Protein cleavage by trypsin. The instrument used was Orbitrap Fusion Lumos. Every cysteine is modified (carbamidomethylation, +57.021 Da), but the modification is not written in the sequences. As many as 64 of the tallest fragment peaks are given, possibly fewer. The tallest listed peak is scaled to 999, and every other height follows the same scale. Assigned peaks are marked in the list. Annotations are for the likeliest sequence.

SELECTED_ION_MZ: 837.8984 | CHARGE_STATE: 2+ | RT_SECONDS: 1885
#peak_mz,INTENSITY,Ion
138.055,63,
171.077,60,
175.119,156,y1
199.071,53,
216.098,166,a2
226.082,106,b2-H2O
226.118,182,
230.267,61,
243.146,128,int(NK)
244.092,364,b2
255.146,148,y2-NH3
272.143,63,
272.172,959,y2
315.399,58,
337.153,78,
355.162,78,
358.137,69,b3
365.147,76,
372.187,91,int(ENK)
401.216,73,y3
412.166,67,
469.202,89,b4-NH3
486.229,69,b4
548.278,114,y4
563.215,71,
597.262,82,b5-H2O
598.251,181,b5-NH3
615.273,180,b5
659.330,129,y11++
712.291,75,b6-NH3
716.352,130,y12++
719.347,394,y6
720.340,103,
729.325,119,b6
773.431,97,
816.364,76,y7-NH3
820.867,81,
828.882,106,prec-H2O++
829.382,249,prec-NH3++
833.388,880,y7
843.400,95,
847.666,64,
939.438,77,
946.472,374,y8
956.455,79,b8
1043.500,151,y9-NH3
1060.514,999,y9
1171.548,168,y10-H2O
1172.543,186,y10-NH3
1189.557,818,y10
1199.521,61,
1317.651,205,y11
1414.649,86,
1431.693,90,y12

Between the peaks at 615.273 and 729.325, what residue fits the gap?
The spacing of 114.052 matches asparagine (N), whose residue mass is 114.043.

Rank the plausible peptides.
NENKENINGNFEPR - 0.99

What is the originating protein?
Autotaxin (ENPP2, A0A6J2B3C0), residues 656 to 669.

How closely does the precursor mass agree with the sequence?
Calc. m/z 837.8952, error +3.9 ppm.

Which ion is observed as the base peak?
m/z 1060.514 is assigned as y9, that is, the last 9 residues (NINGNFEPR), charge 1+.

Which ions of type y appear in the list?
y1, y2, y3, y4, y6, y7, y8, y9, y10, y11 and y12.